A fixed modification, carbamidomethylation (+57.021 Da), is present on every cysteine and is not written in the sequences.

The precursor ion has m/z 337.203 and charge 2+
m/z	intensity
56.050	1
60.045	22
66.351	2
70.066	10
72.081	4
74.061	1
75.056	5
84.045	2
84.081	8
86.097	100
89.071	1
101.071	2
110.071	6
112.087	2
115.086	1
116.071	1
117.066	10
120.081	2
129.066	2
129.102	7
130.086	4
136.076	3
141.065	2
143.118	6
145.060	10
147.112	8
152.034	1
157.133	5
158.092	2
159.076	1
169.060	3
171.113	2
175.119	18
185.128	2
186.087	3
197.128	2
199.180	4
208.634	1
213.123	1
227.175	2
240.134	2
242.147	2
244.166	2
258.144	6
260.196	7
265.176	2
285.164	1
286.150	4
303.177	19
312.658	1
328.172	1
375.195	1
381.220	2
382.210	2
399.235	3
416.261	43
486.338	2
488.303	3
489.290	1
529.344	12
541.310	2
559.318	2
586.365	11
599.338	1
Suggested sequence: SGLLGGR(+14.02)
Match confidence: doubtful
Competing matches: SLGALGR (doubtful)
Observed mass: 672.391 Da
Explained peaks for the first candidate: imm L/I (86.10); y4 (416.26); a1 (60.05); y3 (303.18); y5 (529.34); y6 (586.37); a2 (117.07); b2 (145.06); b3 (258.14); internal-GL-CO (143.12); internal-LL-CO (199.18); y3-NH3 (286.15); y4-NH3 (399.24); internal-GL (171.11); internal-LL (227.18); b3-H2O (240.13); y5++ (265.18); y3-H2O (285.16); y4++ (208.63)

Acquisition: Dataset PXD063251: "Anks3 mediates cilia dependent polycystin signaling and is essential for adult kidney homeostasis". In terms of species, the sample is from Mus musculus. Proteins were digested with trypsin. Run on Q Exactive Plus.